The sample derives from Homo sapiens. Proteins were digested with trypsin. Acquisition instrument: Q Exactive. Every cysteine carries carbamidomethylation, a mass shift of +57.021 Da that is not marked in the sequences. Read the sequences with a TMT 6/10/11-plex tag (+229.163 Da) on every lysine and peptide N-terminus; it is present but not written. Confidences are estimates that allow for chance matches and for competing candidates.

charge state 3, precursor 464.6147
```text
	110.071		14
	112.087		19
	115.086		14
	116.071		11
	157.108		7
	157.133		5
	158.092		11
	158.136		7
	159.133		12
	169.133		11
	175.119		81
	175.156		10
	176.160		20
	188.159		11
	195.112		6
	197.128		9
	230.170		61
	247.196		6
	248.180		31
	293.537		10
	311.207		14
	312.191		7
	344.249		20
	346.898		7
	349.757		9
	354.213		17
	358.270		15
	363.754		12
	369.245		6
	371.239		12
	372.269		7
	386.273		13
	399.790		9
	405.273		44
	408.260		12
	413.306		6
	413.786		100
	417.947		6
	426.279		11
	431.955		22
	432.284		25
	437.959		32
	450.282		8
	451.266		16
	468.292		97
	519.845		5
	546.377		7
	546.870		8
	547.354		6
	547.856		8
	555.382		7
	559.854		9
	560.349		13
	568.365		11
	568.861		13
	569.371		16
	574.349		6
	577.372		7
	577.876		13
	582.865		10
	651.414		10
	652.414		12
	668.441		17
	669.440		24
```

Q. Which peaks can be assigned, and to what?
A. 175.12 y1 +R; 371.24 y3 +PV; 468.29 y4 +P; 386.27 b1 +R; 372.27 b2 2+ +K; 157.11 y1-H2O; 158.09 y1-NH3; 354.21 y3-NH3; 450.28 y4-H2O; 451.27 y4-NH3; 363.75 b2-NH3 2+; 413.79 b3-H3PO4 2+; 431.96 prec-H3PO4 3+; 112.09 imm. R-NH3; 230.17 intact tag

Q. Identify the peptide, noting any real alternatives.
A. RKT(ph)PPVR (99%)